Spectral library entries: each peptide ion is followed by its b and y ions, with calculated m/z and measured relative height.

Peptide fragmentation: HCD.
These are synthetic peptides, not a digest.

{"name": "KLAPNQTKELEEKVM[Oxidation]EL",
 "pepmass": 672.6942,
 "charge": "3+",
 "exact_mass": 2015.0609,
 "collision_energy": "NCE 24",
 "peak_list": [[132.102, 75, "y1+"], [242.186, 232, "b2+"], [261.145, 45, "y2+"], [313.223, 338, "b3+"], [318.175, 13, "y5++"], [326.692, 26, "b6++"], [377.216, 15, "b7++"], [408.180, 188, "y3+"], [441.264, 29, "b8++"], [505.785, 301, "b9++"], [507.248, 62, "y4+"], [524.319, 35, "b5+"], [562.327, 208, "b10++"], [568.281, 15, "y9++"], [626.848, 148, "b11++"], [632.329, 87, "y10++"], [635.343, 296, "y5+"], [652.378, 96, "b6+"], [682.853, 54, "y11++"], [691.370, 127, "b12++"], [746.882, 33, "y12++"], [753.425, 159, "b7+"], [755.417, 127, "b13++"], [764.386, 167, "y6+"], [803.903, 39, "y13++"], [804.951, 150, "b14++"], [852.430, 776, "y14++"], [878.469, 170, "b15++"], [881.520, 74, "b8+"], [887.948, 999, "y15++"], [893.428, 199, "y7+"], [942.990, 62, "b16++"], [944.490, 577, "y16++"], [1006.513, 198, "y8+"], [1135.555, 136, "y9+"], [1263.650, 34, "y10+"]]}

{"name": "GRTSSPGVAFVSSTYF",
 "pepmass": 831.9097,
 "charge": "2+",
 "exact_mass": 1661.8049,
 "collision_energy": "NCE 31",
 "peak_list": [[166.086, 89, "y1+"], [214.130, 16, "b2+"], [315.178, 12, "b3+"], [329.150, 999, "y2+"], [371.696, 77, "b8++"], [402.210, 55, "b4+"], [407.214, 468, "b9++"], [430.197, 84, "y3+"], [480.749, 890, "b10++"], [489.242, 344, "b5+"], [517.229, 41, "y4+"], [530.283, 765, "b11++"], [573.799, 447, "b12++"], [604.261, 72, "y5+"], [643.316, 77, "b7+"], [667.839, 15, "b14++"], [703.330, 44, "y6+"], [742.384, 573, "b8+"], [813.421, 930, "b9+"], [850.398, 14, "y7+"], [960.490, 955, "b10+"], [1059.558, 757, "b11+"], [1146.590, 339, "b12+"], [1174.578, 77, "y11+"], [1233.622, 229, "b13+"], [1334.670, 375, "b14+"]]}

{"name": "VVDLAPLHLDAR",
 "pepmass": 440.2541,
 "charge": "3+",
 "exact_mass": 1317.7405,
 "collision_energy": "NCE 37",
 "peak_list": [[175.119, 204, "y1+"], [199.144, 196, "b2+"], [246.156, 871, "y2+"], [306.167, 959, "y5++"], [314.171, 84, "b3+"], [361.183, 268, "y3+"], [362.709, 177, "y6++"], [411.235, 407, "y7++"], [446.754, 131, "y8++"], [474.267, 580, "y4+"], [503.296, 7, "y9++"], [560.809, 9, "y10++"], [611.326, 796, "y5+"], [724.410, 339, "y6+"], [821.463, 999, "y7+"], [892.500, 170, "y8+"], [1005.584, 27, "y9+"], [1120.611, 15, "y10+"]]}

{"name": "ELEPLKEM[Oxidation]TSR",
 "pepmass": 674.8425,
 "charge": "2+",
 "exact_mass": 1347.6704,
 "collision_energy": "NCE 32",
 "peak_list": [[175.119, 62, "y1+"], [243.134, 338, "b2+"], [262.151, 31, "y2+"], [363.199, 43, "y3+"], [372.177, 66, "b3+"], [384.189, 104, "y6++"], [440.731, 58, "y7++"], [469.229, 10, "b4+"], [489.258, 999, "y8++"], [510.234, 74, "y4+"], [553.779, 100, "y9++"], [582.313, 13, "b5+"], [610.321, 59, "y10++"], [639.277, 210, "y5+"], [767.372, 218, "y6+"], [839.451, 9, "b7+"], [880.456, 76, "y7+"], [977.508, 496, "y8+"], [1106.551, 66, "y9+"]]}

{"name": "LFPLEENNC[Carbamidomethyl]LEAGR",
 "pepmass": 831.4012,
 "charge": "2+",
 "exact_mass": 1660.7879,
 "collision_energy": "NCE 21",
 "peak_list": [[175.119, 4, "y1+"], [232.140, 15, "y2+"], [261.160, 30, "b2+"], [303.178, 22, "y3+"], [358.213, 11, "b3+"], [432.220, 16, "y4+"], [471.297, 7, "b4+"], [545.304, 7, "y5+"], [596.257, 3, "y10++"], [600.339, 11, "b5+"], [652.799, 2, "y11++"], [701.325, 999, "y12++"], [705.335, 9, "y6+"], [729.382, 9, "b6+"], [774.859, 35, "y13++"], [819.378, 12, "y7+"], [843.425, 4, "b7+"], [933.421, 19, "y8+"], [957.468, 2, "b8+"], [1062.463, 27, "y9+"], [1117.498, 1, "b9+"], [1191.506, 26, "y10+"], [1230.582, 4, "b10+"], [1304.590, 9, "y11+"], [1359.625, 6, "b11+"], [1401.643, 45, "y12+"], [1430.662, 4, "b12+"], [1487.683, 1, "b13+"]]}

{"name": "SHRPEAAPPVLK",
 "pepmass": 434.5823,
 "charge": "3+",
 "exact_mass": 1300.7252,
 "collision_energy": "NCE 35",
 "peak_list": [[147.113, 390, "y1+"], [191.103, 15, "b3++"], [225.098, 123, "b2+"], [228.663, 7, "y4++"], [260.197, 243, "y2+"], [277.189, 129, "y5++"], [304.151, 115, "b5++"], [339.670, 208, "b6++"], [359.265, 12, "y3+"], [375.188, 721, "b7++"], [381.199, 69, "b3+"], [423.714, 999, "b8++"], [456.318, 165, "y4+"], [461.274, 15, "y9++"], [472.241, 299, "b9++"], [478.252, 39, "b4+"], [521.775, 55, "b10++"], [539.324, 121, "y10++"], [553.371, 263, "y5+"], [578.317, 8, "b11++"], [607.295, 76, "b5+"], [607.854, 41, "y11++"], [678.332, 128, "b6+"], [695.445, 15, "y7+"], [749.369, 524, "b7+"], [846.422, 8, "b8+"], [1042.543, 45, "b10+"]]}

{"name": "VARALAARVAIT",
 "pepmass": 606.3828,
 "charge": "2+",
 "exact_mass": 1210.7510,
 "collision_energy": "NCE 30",
 "peak_list": [[120.066, 148, "y1+"], [171.113, 144, "b2+"], [233.150, 133, "y2+"], [327.208, 312, "b7++"], [327.214, 312, "b3+"], [398.251, 70, "b4+"], [405.259, 325, "b8++"], [454.793, 97, "b9++"], [490.312, 261, "b10++"], [521.330, 95, "y10++"], [546.854, 999, "b11++"], [556.849, 66, "y11++"], [559.356, 33, "y5+"], [582.372, 67, "b6+"], [630.393, 78, "y6+"], [653.409, 78, "b7+"], [701.430, 214, "y7+"], [814.515, 189, "y8+"], [885.552, 454, "y9+"]]}

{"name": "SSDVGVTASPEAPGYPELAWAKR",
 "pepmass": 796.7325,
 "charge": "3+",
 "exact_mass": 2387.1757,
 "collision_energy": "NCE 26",
 "peak_list": [[175.071, 29, "b2+"], [175.119, 36, "y1+"], [290.098, 551, "b3+"], [303.214, 12, "y2+"], [374.251, 27, "y3+"], [389.167, 175, "b4+"], [446.188, 228, "b5+"], [485.777, 112, "y8++"], [545.257, 229, "b6+"], [560.330, 36, "y4+"], [567.309, 17, "y9++"], [631.367, 32, "y5+"], [644.346, 296, "y11++"], [646.304, 84, "b7+"], [679.864, 149, "y12++"], [717.341, 70, "b8+"], [792.912, 839, "y14++"], [804.373, 64, "b9+"], [836.428, 604, "y15++"], [871.947, 353, "y16++"], [901.426, 8, "b10+"], [922.471, 999, "y17++"], [970.547, 324, "y8+"], [972.005, 208, "y18++"], [1000.515, 817, "y19++"], [1030.469, 21, "b11+"], [1050.050, 53, "y20++"], [1101.506, 25, "b12+"], [1107.563, 29, "y21++"], [1133.610, 16, "y9+"], [1190.632, 36, "y10+"], [1255.580, 10, "b14+"], [1287.684, 437, "y11+"], [1358.722, 47, "y12+"], [1418.643, 10, "b15+"], [1487.764, 12, "y13+"], [1584.817, 54, "y14+"], [1671.849, 8, "y15+"]]}

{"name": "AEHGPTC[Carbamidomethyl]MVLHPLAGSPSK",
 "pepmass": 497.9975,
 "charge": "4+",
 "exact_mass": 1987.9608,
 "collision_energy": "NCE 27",
 "peak_list": [[147.113, 69, "y1+"], [201.087, 45, "b2+"], [234.145, 15, "y2+"], [297.138, 91, "b6++"], [331.198, 104, "y3+"], [338.146, 45, "b3+"], [369.217, 23, "y11+++"], [377.153, 165, "b7++"], [378.716, 251, "y8++"], [395.167, 71, "b4+"], [412.897, 26, "y12+++"], [418.230, 13, "y4+"], [442.673, 57, "b8++"], [447.246, 261, "y9++"], [466.241, 139, "y13+++"], [475.251, 74, "y5+"], [492.207, 16, "b9++"], [503.788, 290, "y10++"], [532.274, 10, "y15+++"], [546.288, 171, "y6+"], [551.281, 16, "y16+++"], [553.322, 661, "y11++"], [593.268, 196, "b6+"], [596.968, 33, "y17+++"], [617.279, 50, "b11++"], [618.842, 999, "y12++"], [639.982, 28, "y18+++"], [659.372, 59, "y7+"], [698.857, 301, "y13++"], [722.347, 20, "b13++"], [749.381, 46, "y14++"], [753.298, 224, "b7+"], [756.425, 740, "y8+"], [786.377, 25, "b15++"], [829.893, 21, "b16++"], [884.339, 102, "b8+"], [893.484, 97, "y9+"], [983.407, 13, "b9+"], [1006.568, 43, "y10+"], [1096.491, 30, "b10+"]]}

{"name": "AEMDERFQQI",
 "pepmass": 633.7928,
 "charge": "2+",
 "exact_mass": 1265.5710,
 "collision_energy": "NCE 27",
 "peak_list": [[132.102, 138, "y1+"], [201.087, 937, "b2+"], [260.160, 253, "y2+"], [504.216, 86, "b8++"], [568.245, 133, "b9++"], [732.298, 136, "b6+"], [820.431, 210, "y6+"], [879.367, 226, "b7+"], [935.458, 624, "y7+"], [1007.425, 891, "b8+"], [1066.499, 999, "y8+"], [1135.484, 174, "b9+"]]}

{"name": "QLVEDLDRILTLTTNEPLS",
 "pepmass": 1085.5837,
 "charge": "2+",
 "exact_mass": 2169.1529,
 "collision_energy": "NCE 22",
 "peak_list": [[219.134, 13, "y2+"], [242.150, 15, "b2+"], [316.187, 731, "y3+"], [341.218, 12, "b3+"], [445.229, 136, "y4+"], [559.272, 121, "y5+"], [660.320, 343, "y6+"], [698.372, 15, "b6+"], [755.927, 11, "b13++"], [761.368, 999, "y7+"], [813.399, 17, "b7+"], [863.473, 15, "b15++"], [874.452, 210, "y8+"], [927.994, 313, "b16++"], [969.500, 14, "b8+"], [975.499, 378, "y9+"], [976.520, 148, "b17++"], [1033.062, 117, "b18++"], [1082.584, 91, "b9+"], [1088.583, 69, "y10+"], [1195.668, 363, "b10+"], [1296.716, 180, "b11+"], [1409.800, 692, "b12+"], [1510.848, 148, "b13+"], [1611.895, 47, "b14+"], [1725.938, 32, "b15+"], [1854.981, 93, "b16+"]]}

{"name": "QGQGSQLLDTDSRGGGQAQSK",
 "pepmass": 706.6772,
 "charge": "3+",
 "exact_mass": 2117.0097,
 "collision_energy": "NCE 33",
 "peak_list": [[147.113, 178, "y1+"], [186.087, 337, "b2+"], [234.145, 430, "y2+"], [314.146, 170, "b3+"], [362.203, 101, "y3+"], [371.167, 24, "b4+"], [433.241, 94, "y4+"], [444.736, 15, "y9++"], [458.199, 33, "b5+"], [488.252, 846, "y10++"], [545.765, 75, "y11++"], [596.289, 539, "y12++"], [618.321, 24, "y6+"], [653.803, 809, "y13++"], [675.342, 31, "y7+"], [710.345, 999, "y14++"], [732.363, 93, "y8+"], [766.887, 731, "y15++"], [830.916, 192, "y16++"], [874.432, 206, "y17++"], [902.943, 446, "y18++"], [966.972, 63, "y19++"], [975.497, 121, "y10+"], [995.483, 107, "y20++"], [1090.524, 28, "y11+"], [1191.571, 65, "y12+"], [1306.598, 96, "y13+"], [1419.682, 62, "y14+"], [1532.766, 20, "y15+"]]}

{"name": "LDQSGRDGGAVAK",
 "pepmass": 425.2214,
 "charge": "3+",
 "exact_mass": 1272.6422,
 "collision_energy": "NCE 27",
 "peak_list": [[147.113, 96, "y1+"], [218.150, 118, "y2+"], [229.118, 132, "b2+"], [317.218, 28, "y3+"], [415.728, 77, "y9++"], [459.244, 198, "y10++"], [502.298, 82, "y6+"], [523.273, 525, "y11++"], [580.786, 999, "y12++"], [617.325, 39, "y7+"]]}

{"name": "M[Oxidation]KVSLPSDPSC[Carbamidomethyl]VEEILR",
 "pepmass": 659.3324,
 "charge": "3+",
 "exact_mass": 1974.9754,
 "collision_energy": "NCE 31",
 "peak_list": [[175.119, 135, "y1+"], [276.138, 71, "b2+"], [288.203, 67, "y2+"], [375.206, 119, "b3+"], [401.287, 71, "y3+"], [437.721, 48, "b8++"], [459.739, 21, "y7++"], [462.238, 45, "b4+"], [530.330, 143, "y4+"], [551.782, 401, "y9++"], [575.322, 309, "b5+"], [609.295, 22, "y10++"], [659.372, 999, "y5+"], [701.338, 103, "y12++"], [758.441, 245, "y6+"], [874.434, 194, "b8+"], [901.439, 21, "b16++"], [918.471, 283, "y7+"], [1005.503, 240, "y8+"], [1058.519, 19, "b10+"], [1102.556, 217, "y9+"], [1217.583, 25, "y10+"], [1304.615, 50, "y11+"]]}